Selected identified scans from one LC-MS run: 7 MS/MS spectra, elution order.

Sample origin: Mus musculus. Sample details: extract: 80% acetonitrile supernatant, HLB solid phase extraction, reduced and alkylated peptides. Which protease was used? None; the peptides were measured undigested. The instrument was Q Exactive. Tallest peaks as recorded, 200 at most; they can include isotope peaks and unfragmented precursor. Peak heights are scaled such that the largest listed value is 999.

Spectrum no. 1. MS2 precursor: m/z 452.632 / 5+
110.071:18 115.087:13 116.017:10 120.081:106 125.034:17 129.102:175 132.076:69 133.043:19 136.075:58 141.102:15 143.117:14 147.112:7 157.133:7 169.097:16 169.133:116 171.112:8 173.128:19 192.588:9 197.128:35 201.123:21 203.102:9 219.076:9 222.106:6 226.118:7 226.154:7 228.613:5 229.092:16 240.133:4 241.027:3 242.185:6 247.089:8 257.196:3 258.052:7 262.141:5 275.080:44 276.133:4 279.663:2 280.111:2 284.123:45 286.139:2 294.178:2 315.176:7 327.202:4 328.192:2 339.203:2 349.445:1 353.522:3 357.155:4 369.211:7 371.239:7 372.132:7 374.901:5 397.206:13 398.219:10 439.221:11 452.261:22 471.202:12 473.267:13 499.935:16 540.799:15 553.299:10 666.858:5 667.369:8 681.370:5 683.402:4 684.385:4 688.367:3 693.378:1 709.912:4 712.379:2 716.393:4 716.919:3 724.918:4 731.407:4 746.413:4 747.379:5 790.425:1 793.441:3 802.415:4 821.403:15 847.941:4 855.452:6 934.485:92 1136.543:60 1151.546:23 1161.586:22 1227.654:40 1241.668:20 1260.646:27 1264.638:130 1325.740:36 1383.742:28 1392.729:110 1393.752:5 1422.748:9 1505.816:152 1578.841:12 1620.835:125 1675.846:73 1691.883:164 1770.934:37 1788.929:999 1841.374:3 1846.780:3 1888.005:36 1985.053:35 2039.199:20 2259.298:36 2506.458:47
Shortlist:
1. NC[+57.0215]PVPADLKKSDGTRTC[+57.0215]ARL, probability 99%
Source protein: Syncollin (Sycn, Q8VCK7)
Protein's organism: Mus musculus
Residues the ladder does not order: N1-C2, S11-D12, G13-L20
Labelled peaks:
- 934.485: y8+
- 1136.543: y10+
- 1264.638: y11+
- 1392.729: y12+
- 1505.816: y13+
- 1620.835: y14+
- 1691.883: y15+
- 1788.929: y16+
- 1888.005: y17+
- 1985.053: y18+
- 275.080: b2+
- 372.132: b3+
- 471.202: b4+
- 802.415: y14-NH3++
- 1770.934: y16-H2O+
- 258.052: b2-NH3+
- 141.102: int PA-CO
- 169.097: int PA
- 169.133: int PV-CO
- 197.128: int PV
- 242.185: int LK
- 257.196: int KK
- 284.123: int PAD
- 294.178: int PVP
- 315.176: int GTR
- 357.155: int C[+57.0215]PV
- 397.206: int PADL
- 133.043: Imm-C(cam)

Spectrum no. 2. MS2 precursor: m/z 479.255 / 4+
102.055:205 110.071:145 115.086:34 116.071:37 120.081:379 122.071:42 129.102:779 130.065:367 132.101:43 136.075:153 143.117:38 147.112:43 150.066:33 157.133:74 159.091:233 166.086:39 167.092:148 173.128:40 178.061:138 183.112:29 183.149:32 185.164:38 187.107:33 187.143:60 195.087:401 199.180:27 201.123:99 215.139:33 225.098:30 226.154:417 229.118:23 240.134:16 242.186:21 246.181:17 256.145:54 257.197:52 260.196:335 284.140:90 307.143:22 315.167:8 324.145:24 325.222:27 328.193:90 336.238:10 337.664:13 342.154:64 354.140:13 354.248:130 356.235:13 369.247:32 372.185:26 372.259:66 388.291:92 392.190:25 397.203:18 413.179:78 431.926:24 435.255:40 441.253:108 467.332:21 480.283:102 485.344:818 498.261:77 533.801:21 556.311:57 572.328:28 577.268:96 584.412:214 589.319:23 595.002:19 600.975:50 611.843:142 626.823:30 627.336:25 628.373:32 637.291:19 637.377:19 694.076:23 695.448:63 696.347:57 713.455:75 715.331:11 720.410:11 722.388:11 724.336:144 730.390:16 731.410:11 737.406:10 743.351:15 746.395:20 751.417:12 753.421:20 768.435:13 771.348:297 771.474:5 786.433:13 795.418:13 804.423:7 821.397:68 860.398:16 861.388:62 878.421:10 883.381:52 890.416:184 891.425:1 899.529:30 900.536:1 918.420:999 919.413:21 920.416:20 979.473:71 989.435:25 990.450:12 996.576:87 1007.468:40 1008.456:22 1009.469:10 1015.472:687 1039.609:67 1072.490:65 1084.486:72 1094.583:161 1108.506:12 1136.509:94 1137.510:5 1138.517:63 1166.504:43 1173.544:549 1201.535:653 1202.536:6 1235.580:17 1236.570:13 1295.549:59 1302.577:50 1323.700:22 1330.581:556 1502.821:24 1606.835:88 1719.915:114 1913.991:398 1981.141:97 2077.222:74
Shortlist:
1. GHFGRSEFPWEVPKKL, probability 99%
Source protein: S-adenosylmethionine synthase isoform type-1 (Mat1a, Q91X83)
Protein's organism: Mus musculus
Residues the ladder does not order: G1-H2, G4-E7
Labelled peaks:
- 132.101: y1+
- 260.196: y2+
- 388.291: y3+
- 485.344: y4+
- 584.412: y5+
- 713.455: y6+
- 899.529: y7+
- 996.576: y8+
- 572.328: y9++
- 1719.915: y14+
- 195.087: b2+
- 342.154: b3+
- 771.348: b7+
- 918.420: b8+
- 1015.472: b9+
- 1330.581: b11+
- 715.331: b12++
- 242.186: y2-H2O+
- 467.332: y4-H2O+
- 695.448: y6-H2O+
- 324.145: b3-H2O+
- 167.092: a2+
- 743.351: a7+
- 1913.991: prec+
- 201.123: int EV-CO
- 226.154: int PK
- 229.118: int EV
- 256.145: int PW-CO
- 257.197: int KK
- 284.140: int PW
- 325.222: int VPK
- 354.248: int PKK
- 413.179: int PWE
- 102.055: Imm-E
- 110.071: Imm-H
- 120.081: Imm-F
- 159.091: Imm-W
- 900.536: y7+ isotope

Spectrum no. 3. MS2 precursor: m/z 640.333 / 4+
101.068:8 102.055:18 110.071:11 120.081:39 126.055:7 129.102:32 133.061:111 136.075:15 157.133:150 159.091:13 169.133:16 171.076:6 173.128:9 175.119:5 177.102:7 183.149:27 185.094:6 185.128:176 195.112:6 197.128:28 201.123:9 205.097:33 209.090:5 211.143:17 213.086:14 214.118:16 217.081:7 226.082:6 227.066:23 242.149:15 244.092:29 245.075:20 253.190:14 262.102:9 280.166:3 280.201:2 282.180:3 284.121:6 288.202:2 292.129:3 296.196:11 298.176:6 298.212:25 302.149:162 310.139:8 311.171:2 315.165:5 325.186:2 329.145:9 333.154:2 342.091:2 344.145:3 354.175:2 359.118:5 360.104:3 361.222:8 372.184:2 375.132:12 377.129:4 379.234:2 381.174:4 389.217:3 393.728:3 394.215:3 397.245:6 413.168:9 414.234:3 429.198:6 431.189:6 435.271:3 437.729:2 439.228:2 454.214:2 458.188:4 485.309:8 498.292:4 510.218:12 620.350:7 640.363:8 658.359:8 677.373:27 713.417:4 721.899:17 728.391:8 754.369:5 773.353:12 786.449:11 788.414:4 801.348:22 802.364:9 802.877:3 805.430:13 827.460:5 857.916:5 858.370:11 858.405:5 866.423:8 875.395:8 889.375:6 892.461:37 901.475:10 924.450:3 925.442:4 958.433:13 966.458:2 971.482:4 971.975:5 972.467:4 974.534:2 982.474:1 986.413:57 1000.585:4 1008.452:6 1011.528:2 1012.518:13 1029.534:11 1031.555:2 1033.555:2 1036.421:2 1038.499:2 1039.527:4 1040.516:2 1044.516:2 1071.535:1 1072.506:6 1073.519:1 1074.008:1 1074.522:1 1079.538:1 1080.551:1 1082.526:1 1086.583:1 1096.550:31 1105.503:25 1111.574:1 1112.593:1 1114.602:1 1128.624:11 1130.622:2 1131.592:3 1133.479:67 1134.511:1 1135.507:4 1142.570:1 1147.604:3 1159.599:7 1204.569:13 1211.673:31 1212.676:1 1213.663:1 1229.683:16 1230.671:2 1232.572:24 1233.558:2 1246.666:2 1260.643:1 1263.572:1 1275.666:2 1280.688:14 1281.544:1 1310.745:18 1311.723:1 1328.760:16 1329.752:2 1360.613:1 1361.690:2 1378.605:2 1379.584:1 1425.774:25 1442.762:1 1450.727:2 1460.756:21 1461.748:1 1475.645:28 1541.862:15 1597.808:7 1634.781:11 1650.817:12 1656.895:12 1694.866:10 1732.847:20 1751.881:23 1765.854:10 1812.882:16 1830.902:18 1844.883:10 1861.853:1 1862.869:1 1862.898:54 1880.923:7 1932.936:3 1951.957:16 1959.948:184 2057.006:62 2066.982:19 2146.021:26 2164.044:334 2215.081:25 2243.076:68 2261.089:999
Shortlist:
1. ALLPPDAEGPHGQFVQDKKVEPW, probability 99%
Source protein: Carbonyl reductase [NADPH] 1 (Cbr1, P48758)
Protein's organism: Mus musculus
Residues the ladder does not order: A1-L2, G12-Q13, F14-V15, K19-V20
Labelled peaks:
- 205.097: y1+
- 302.149: y2+
- 431.189: y3+
- 658.359: y5+
- 786.449: y6+
- 393.728: y6++
- 901.475: y7+
- 1029.534: y8+
- 1275.666: y10+
- 1460.756: y12+
- 1597.808: y13+
- 1694.866: y14+
- 1751.881: y15+
- 1880.923: y16+
- 1951.957: y17+
- 2066.982: y18+
- 2164.044: y19+
- 1082.526: y19++
- 2261.089: y20+
- 754.369: y20+++
- 185.128: b2+
- 298.212: b3+
- 1011.528: y8-H2O+
- 1111.574: y9-NH3+
- 1862.898: y16-H2O+
- 2146.021: y19-H2O+
- 1074.008: y19-NH3++
- 2243.076: y20-H2O+
- 280.201: b3-H2O+
- 157.133: a2+
- 183.149: int LP-CO
- 195.112: int PP
- 211.143: int LP
- 213.086: int PD
- 244.092: int QD
- 284.121: int PDA
- 310.139: int PPD
- 333.154: int GQF
- 372.184: int QDK
- 381.174: int PPDA
- 413.168: int PDAE
- 485.309: int KKVE
- 510.218: int PPDAE
- 102.055: Imm-E
- 110.071: Imm-H
- 120.081: Imm-F
- 159.091: Imm-W
- 1461.748: y12+ isotope

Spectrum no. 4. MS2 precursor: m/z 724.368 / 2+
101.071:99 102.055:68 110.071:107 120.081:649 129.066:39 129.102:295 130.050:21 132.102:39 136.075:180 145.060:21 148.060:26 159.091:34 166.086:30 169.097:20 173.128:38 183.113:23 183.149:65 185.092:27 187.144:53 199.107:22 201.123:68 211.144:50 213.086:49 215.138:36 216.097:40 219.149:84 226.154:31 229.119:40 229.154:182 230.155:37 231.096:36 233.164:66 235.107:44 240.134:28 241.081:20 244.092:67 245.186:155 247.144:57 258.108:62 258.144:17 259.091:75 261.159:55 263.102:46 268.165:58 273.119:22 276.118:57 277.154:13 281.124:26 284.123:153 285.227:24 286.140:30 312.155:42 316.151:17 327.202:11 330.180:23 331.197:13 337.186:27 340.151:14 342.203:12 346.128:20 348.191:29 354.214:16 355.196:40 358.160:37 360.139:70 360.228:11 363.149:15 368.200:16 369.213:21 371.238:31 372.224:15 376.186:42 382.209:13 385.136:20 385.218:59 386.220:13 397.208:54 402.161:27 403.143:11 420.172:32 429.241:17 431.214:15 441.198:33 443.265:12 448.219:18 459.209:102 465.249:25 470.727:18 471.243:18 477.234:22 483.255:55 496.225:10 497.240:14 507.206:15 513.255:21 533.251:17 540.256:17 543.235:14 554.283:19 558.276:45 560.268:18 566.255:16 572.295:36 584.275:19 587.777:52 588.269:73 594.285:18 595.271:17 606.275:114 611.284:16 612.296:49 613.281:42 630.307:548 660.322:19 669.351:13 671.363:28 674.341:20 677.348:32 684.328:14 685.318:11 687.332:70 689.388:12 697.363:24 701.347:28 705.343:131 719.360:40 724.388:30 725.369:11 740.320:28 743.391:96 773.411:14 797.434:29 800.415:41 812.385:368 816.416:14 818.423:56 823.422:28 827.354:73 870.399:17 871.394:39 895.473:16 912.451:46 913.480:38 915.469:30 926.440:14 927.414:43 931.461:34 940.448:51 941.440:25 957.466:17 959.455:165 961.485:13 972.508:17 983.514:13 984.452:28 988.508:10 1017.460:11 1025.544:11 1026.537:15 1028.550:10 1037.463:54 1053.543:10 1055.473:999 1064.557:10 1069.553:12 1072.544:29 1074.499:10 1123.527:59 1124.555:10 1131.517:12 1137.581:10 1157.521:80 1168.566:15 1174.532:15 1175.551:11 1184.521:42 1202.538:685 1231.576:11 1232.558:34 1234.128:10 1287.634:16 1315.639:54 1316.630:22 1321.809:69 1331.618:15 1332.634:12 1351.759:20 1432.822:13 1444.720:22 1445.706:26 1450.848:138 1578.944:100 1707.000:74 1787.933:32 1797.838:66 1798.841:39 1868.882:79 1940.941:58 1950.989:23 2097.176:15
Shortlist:
1. FVTEEVIPLGSQE, probability 99%
Source protein: Eukaryotic translation initiation factor 3 subunit B (Eif3b, Q8JZQ9)
Protein's organism: Mus musculus
Residues the ladder does not order: F1-V2
Labelled peaks:
- 148.060: y1+
- 276.118: y2+
- 363.149: y3+
- 420.172: y4+
- 533.251: y5+
- 630.307: y6+
- 743.391: y7+
- 247.144: b2+
- 348.191: b3+
- 477.234: b4+
- 606.275: b5+
- 705.343: b6+
- 818.423: b7+
- 130.050: y1-H2O+
- 258.108: y2-H2O+
- 259.091: y2-NH3+
- 346.128: y3-NH3+
- 402.161: y4-H2O+
- 403.143: y4-NH3+
- 612.296: y6-H2O+
- 613.281: y6-NH3+
- 330.180: b3-H2O+
- 588.269: b5-H2O+
- 687.332: b6-H2O+
- 800.415: b7-H2O+
- 219.149: a2+
- 677.348: a6+
- 240.134: int LGS-H2O
- 258.144: int LGS
- 268.165: int PLG
- 273.119: int GSQ
- 340.151: int EEV-H2O
- 342.203: int EVI
- 355.196: int PLGS
- 358.160: int EEV
- 360.139: int TEE
- 459.209: int VTEE
- 471.243: int EEVI
- 483.255: int PLGSQ
- 101.071: Imm-Q
- 102.055: Imm-E
- 120.081: Imm-F

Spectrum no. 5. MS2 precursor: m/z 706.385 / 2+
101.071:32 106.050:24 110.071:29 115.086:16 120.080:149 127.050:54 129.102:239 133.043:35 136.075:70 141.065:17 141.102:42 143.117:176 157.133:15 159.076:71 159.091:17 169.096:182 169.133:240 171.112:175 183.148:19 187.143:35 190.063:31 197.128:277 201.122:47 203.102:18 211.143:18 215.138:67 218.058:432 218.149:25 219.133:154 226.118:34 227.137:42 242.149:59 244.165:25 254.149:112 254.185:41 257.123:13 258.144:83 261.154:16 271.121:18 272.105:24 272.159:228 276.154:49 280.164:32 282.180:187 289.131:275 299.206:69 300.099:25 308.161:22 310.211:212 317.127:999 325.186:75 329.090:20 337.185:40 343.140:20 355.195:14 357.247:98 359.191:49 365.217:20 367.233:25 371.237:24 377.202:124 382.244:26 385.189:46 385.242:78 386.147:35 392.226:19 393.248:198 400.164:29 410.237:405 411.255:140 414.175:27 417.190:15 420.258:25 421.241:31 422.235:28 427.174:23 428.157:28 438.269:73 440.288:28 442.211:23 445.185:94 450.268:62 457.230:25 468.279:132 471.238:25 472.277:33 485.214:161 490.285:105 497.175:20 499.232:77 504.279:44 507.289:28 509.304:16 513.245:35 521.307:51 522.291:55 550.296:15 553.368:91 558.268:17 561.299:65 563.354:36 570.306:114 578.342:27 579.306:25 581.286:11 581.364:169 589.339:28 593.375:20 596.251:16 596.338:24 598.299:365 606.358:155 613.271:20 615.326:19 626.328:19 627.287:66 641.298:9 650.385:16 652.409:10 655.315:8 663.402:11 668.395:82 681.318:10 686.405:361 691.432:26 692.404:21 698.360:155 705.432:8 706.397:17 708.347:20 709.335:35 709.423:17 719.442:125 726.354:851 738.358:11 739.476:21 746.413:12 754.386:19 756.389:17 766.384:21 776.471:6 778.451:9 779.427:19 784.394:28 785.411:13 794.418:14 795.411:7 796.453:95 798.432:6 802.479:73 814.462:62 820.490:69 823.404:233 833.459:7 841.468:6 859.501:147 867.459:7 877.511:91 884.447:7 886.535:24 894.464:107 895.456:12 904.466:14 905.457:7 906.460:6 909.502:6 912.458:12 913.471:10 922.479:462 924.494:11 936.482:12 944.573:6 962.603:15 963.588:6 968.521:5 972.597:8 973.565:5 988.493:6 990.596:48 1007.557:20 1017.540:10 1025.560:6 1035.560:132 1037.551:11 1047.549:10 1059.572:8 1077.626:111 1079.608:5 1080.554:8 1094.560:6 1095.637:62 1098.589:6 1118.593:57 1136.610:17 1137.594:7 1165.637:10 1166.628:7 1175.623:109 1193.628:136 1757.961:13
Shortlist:
1. C[+57.0215]GVPAIQPVLTGLS, probability 99%
Source protein: Chymotrypsinogen B (Ctrb1, Q9CR35)
Protein's organism: Mus musculus
Residues the ladder does not order: C1-G2
Labelled peaks:
- 106.050: y1+
- 219.133: y2+
- 276.154: y3+
- 377.202: y4+
- 490.285: y5+
- 686.405: y7+
- 814.462: y8+
- 1095.637: y11+
- 218.058: b2+
- 317.127: b3+
- 414.175: b4+
- 485.214: b5+
- 598.299: b6+
- 726.354: b7+
- 823.404: b8+
- 922.479: b9+
- 1035.560: b10+
- 1136.610: b11+
- 1193.628: b12+
- 201.122: y2-H2O+
- 258.144: y3-H2O+
- 359.191: y4-H2O+
- 472.277: y5-H2O+
- 668.395: y7-H2O+
- 796.453: y8-H2O+
- 1077.626: y11-H2O+
- 708.347: b7-H2O+
- 709.335: b7-NH3+
- 904.466: b9-H2O+
- 905.457: b9-NH3+
- 1017.540: b10-H2O+
- 1118.593: b11-H2O+
- 1175.623: b12-H2O+
- 133.043: a1+
- 190.063: a2+
- 289.131: a3+
- 570.306: a6+
- 698.360: a7+
- 795.411: a8+
- 1165.637: a12+
- 141.065: int TG-H2O
- 141.102: int PA-CO
- 143.117: int GL-CO
- 159.076: int TG
- 169.096: int PA
- 169.133: int VP-CO
- 171.112: int GL
- 187.143: int LT-CO
- 197.128: int VP
- 215.138: int LT
- 226.118: int QP
- 242.149: int IQ
- 254.149: int GVP
- 272.159: int LTG
- 282.180: int PAI
- 310.211: int PVL
- 325.186: int QPV
- 385.242: int LTGL
- 410.237: int PAIQ
- 411.255: int PVLT
- 438.269: int IQPV
- 468.279: int PVLTG
- 507.289: int PAIQP
- 581.364: int PVLTGL
- 606.358: int PAIQPV
- 101.071: Imm-Q
- 906.460: b9-NH3+ isotope

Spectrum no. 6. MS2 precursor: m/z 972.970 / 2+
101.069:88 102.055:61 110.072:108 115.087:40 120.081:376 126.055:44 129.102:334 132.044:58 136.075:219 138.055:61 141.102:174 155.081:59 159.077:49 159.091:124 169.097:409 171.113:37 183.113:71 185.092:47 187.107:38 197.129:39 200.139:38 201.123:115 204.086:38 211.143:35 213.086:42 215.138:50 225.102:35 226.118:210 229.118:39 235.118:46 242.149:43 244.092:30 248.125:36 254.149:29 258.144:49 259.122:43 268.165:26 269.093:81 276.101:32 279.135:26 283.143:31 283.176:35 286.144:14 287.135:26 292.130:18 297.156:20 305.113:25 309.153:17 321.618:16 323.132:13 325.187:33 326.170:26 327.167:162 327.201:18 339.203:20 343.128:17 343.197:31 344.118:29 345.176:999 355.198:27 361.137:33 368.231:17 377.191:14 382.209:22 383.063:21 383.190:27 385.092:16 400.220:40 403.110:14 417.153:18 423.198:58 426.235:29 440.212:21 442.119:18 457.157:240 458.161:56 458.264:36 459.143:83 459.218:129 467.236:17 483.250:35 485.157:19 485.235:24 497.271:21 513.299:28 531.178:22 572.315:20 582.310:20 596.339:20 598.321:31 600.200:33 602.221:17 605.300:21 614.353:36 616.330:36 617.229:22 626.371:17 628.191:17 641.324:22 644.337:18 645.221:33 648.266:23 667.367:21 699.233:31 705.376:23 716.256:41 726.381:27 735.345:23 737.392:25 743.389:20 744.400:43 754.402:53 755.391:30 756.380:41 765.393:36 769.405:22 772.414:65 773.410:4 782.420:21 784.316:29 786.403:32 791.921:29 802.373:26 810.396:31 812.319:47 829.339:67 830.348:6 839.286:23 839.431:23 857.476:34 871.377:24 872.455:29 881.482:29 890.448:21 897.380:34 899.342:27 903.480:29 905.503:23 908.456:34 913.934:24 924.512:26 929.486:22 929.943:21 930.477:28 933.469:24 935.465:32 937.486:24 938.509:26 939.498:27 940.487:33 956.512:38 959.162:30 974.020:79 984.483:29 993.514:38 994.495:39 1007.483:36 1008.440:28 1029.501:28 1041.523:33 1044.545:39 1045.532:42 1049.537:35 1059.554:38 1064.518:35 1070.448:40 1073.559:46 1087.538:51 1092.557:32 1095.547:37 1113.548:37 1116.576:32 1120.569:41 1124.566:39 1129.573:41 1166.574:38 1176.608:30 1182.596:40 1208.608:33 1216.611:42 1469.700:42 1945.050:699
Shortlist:
1. NNDDWALSATLQTGLPAGT, probability 99%
Residues the ladder does not order: N1-D3, S8-T10, T13-G14, A17-T19
Labelled peaks:
- 248.125: y3+
- 345.176: y4+
- 458.264: y5+
- 616.330: y7+
- 744.400: y8+
- 857.476: y9+
- 1116.576: y12+
- 344.118: b3+
- 459.143: b4+
- 645.221: b5+
- 716.256: b6+
- 829.339: b7+
- 102.055: y1-H2O+
- 159.077: y2-H2O+
- 327.167: y4-H2O+
- 497.271: y6-H2O+
- 598.321: y7-H2O+
- 726.381: y8-H2O+
- 442.119: b4-NH3+
- 628.191: b5-NH3+
- 699.233: b6-NH3+
- 812.319: b7-NH3+
- 899.342: b8-NH3+
- 1070.448: b10-H2O+
- 617.229: a5+
- 226.118: int PAG
- 268.165: int GLP
- 287.135: int QTG
- 325.187: int TLQ-H2O
- 339.203: int GLPA
- 343.197: int TLQ
- 400.220: int LQTG
- 159.091: Imm-W
- 830.348: b7+ isotope

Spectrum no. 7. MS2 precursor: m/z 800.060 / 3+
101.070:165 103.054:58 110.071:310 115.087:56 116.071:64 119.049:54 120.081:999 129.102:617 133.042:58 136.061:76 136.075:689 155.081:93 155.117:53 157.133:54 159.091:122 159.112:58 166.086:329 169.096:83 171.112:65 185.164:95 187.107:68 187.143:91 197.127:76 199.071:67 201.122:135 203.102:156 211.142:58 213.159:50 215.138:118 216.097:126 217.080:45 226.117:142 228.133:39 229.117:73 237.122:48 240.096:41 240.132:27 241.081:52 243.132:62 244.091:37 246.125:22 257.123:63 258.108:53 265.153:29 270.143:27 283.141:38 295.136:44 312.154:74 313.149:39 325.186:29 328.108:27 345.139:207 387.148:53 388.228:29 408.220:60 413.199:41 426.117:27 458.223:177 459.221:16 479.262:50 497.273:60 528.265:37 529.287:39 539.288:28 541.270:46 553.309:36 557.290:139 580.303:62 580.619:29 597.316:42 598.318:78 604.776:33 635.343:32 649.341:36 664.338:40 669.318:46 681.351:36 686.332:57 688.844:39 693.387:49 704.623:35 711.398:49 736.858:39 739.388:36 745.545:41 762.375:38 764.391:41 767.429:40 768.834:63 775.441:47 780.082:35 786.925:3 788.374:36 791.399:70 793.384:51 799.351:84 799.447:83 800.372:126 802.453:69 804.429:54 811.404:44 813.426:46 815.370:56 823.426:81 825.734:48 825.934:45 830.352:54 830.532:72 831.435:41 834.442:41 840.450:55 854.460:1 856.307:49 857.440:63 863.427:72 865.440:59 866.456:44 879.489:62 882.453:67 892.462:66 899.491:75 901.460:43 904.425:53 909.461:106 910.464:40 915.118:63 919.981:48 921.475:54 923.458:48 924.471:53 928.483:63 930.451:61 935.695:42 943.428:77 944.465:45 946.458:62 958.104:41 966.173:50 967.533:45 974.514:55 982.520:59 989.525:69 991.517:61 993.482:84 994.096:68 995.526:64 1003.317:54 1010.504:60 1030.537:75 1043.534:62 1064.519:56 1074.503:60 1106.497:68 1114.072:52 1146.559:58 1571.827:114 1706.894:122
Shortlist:
1. TNEIVEEQYTPQSLATLESVF, probability 99%
Source protein: Secretogranin-2 (Scg2, Q03517)
Protein's organism: Mus musculus
Residues the ladder does not order: T1-N2, T10-S19
Labelled peaks:
- 166.086: y1+
- 265.153: y2+
- 216.097: b2+
- 345.139: b3+
- 458.223: b4+
- 557.290: b5+
- 686.332: b6+
- 815.370: b7+
- 943.428: b8+
- 1106.497: b9+
- 199.071: b2-NH3+
- 328.108: b3-NH3+
- 313.149: int PQS
- 387.148: int EEQ
- 598.318: int PQSLAT
- 101.070: Imm-Q
- 120.081: Imm-F
- 136.075: Imm-Y